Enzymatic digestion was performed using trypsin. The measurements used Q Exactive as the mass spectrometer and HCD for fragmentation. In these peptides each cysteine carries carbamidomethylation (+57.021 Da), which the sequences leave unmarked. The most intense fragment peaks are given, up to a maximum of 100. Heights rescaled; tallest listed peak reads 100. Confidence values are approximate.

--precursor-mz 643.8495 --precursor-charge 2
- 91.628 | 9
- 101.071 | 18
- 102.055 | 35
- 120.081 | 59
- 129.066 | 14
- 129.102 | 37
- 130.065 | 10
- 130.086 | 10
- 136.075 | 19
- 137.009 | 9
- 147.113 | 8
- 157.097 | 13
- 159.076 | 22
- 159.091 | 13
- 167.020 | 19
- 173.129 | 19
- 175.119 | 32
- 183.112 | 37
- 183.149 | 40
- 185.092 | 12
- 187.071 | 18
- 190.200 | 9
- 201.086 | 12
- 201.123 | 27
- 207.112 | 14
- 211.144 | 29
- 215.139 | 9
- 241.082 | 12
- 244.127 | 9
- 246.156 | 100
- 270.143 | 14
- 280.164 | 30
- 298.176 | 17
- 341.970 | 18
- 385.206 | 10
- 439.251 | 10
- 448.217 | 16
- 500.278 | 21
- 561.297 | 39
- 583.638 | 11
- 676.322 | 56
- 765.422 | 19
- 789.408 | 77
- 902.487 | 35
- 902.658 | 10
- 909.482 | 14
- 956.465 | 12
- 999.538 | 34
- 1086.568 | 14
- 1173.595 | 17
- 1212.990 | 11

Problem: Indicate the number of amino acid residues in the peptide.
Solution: Residue count: 12.

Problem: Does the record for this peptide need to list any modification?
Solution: None to report.

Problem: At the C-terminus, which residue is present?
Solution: Arginine [R].

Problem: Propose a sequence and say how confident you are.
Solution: ISSPLLDLSDAR
Assignment confidence: high, 90%
Other contenders: ISSPLIDLSDAR [very low, 10%]
The I/L forms fit the peaks equally well.

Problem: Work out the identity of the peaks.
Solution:
246.156  y2
789.408  y7
676.322  y6
183.149  int(PL-CO)
561.297  y5
183.112  b2-H2O
902.487  y8
999.538  y9
175.119  y1
280.164  int(SPL-H2O)
211.144  int(PL)
201.123  b2
159.076  int(DA-CO)
500.278  y9++
173.129  a2
187.071  int(DA)
298.176  int(SPL)
1173.595  y11
448.217  y4
270.143  b3-H2O
1086.568  y10
157.097  int(SP-CO)
185.092  int(SP)
385.206  b4
439.251  int(PLLD)

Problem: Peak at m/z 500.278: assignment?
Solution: m/z 500.278: y9++, the last 9 residues (PLLDLSDAR), charge 2+.

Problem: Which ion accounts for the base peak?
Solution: m/z 246.156: y2, the last 2 residues (AR), charge 1+.

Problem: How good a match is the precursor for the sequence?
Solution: Calc. m/z 643.8512, error -2.6 ppm.